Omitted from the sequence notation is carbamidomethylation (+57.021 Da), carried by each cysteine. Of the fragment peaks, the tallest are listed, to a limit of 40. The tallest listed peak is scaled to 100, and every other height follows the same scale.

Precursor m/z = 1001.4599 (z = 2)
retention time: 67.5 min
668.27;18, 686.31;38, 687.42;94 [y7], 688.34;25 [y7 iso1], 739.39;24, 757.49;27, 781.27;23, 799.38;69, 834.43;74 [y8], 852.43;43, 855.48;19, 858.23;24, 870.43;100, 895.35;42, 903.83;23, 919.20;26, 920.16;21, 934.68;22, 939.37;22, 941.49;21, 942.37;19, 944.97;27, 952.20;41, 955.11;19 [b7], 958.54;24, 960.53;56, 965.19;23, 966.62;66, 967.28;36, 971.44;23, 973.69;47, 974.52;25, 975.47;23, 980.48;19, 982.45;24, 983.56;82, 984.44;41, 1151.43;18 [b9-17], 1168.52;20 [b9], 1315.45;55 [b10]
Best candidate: FCEQFQDNVFPSLSGAR
Reliability: tentative, 60%
Other contenders: something else, tentative, 40%
Observed mass: 2000.905 Da

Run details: Proteins were subjected to digestion with trypsin. The technique used to fragment the peptides was CID. The fragment scans are low resolution (about ±0.5 m/z).